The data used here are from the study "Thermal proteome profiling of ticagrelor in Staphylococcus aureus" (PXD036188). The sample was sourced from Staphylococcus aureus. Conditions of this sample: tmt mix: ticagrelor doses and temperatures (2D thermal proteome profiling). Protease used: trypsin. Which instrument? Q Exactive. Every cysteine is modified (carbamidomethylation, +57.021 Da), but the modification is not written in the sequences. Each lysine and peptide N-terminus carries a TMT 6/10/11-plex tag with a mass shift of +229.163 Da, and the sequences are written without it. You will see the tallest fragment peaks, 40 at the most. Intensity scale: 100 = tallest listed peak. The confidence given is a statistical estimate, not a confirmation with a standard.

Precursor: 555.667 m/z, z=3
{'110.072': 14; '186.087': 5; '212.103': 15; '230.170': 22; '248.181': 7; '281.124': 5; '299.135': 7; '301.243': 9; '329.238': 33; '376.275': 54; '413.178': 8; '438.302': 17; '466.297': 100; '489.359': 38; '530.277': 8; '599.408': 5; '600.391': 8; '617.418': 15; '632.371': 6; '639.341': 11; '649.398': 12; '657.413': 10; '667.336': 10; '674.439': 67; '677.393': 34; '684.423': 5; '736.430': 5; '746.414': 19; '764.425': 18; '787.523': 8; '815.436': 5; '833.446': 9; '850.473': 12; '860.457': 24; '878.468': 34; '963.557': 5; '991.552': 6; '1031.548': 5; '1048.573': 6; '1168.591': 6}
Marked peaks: y1 +K (376.275) | y2 +I (489.359) | y3 +Q (617.418) | y4 +G (674.439) | y5 +I (787.523) | b1 +V (329.238) | b2 +H (466.297) | b4 +PN (677.393) | b5 +S (764.425) | b6 +N (878.468) | b7 +I (991.552) | b8 +G (1048.573) | y3-H2O (599.408) | y3-NH3 (600.391) | y4-NH3 (657.413) | b5-H2O (746.414) | b6-H2O (860.457) | b8-NH3 (1031.548) | a1 (301.243) | a2 (438.302) | a4 (649.398) | a5 (736.430) | a6 (850.473) | a7 (963.557) | internal-GQ (186.087) | internal-PN (212.103) | internal-PNS-H2O (281.124) | internal-PNS (299.135) | internal-PNSN (413.178) | immonium H (110.072) | tag ion (230.170)
Sequence: VHPNSNIGQIK (0.99)
Mods: only the fixed ones; Theoretical neutral mass: 1663.9775 Da; Intensity explained: 90%; Bond coverage: 9 of 10; Precursor neutral mass: 1663.979 Da; Residues the ladder does not order: P3-N4